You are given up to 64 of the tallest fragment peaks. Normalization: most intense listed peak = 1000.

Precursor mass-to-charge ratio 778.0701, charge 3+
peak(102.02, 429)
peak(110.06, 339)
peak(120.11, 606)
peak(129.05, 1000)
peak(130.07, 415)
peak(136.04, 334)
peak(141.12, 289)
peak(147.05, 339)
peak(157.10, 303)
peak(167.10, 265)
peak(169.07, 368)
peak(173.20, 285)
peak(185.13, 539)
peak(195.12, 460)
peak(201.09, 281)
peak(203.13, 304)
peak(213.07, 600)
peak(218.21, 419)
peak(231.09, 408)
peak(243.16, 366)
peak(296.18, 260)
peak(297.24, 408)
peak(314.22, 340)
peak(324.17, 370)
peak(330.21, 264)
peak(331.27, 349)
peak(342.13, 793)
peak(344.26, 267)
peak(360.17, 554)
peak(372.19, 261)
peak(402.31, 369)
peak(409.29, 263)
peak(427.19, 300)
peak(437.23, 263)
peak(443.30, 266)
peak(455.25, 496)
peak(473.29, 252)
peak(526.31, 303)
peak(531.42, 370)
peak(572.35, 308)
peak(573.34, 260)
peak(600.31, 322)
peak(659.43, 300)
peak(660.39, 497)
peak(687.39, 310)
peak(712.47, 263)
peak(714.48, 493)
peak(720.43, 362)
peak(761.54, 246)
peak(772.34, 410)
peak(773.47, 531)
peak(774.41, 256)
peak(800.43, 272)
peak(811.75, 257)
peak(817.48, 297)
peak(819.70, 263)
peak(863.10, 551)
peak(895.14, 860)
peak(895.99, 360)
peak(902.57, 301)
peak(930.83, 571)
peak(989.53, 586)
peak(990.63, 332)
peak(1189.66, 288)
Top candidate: ETELAPAKGM[+15.9949]VSLSEIEEALAK
Confidence: confident, 99%
Alternatives: none
Monoisotopic mass: 2331.1879 Da
Backbone bonds with an ion: 15 of 21
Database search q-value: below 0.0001
Source protein: Microtubule-associated protein 4 (Map4, P27546)
Interpreted peaks: 147.05 -> y_1; 218.21 -> y_2; 331.27 -> y_3; 402.31 -> y_4; 531.42 -> y_5; 660.39 -> y_6; 773.47 -> y_7; 902.57 -> y_8; 989.53 -> y_9; 1189.66 -> y_11; 895.14 -> y_17++; 930.83 -> y_18++; 231.09 -> b_2; 360.17 -> b_3; 473.29 -> b_4; 712.47 -> b_7; 572.35 -> b_11++; 201.09 -> y_2-NH3; 342.13 -> b_3-H2O; 455.25 -> b_4-H2O; 526.31 -> b_5-H2O; 102.02 -> a_1; 203.13 -> a_2; 772.34 -> prec-H2O+++; 774.41 -> y_7 13C; 990.63 -> y_9 13C

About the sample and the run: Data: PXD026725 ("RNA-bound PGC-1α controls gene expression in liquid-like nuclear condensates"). Taxonomy: Mus musculus. Enzymatic digestion was performed using trypsin. Fragment tolerance: 0.5 m/z.